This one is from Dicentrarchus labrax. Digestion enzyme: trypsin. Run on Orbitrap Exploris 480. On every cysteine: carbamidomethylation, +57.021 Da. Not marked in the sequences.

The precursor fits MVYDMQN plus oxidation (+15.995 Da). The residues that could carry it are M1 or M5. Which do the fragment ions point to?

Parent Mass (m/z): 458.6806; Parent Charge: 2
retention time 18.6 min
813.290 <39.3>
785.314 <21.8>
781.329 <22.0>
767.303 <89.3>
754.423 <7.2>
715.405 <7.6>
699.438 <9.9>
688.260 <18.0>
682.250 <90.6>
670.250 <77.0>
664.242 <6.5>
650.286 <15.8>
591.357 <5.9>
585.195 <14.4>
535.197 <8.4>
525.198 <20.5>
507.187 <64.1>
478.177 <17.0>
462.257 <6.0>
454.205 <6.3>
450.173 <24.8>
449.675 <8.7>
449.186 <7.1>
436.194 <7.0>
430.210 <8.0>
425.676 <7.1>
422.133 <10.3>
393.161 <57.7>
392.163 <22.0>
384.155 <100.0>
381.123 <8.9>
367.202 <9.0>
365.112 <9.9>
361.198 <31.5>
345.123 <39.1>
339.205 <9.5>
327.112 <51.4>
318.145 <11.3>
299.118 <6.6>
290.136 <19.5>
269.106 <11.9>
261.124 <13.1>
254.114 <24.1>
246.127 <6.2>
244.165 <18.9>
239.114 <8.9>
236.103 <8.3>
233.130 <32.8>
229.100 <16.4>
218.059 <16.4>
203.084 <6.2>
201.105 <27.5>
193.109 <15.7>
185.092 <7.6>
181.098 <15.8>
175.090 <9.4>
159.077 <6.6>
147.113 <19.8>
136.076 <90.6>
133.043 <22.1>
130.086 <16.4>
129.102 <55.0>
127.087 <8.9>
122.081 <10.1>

ion(s): y3 at 392.163, y4 at 507.187 and y5 at 670.250 | fits: M1 | does not fit: M5. The modification resides on M1; written in full, M(+15.99)VYDMQN.

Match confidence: 90%
Fragment assignments: 136.076 (imm. Y); 229.100 (b2-H2O); 261.124 (y2); 392.163 (y3); 449.675 (precursor-H2O++); 450.173 (precursor-NH3++); 507.187 (y4); 525.198 (b4); 670.250 (y5)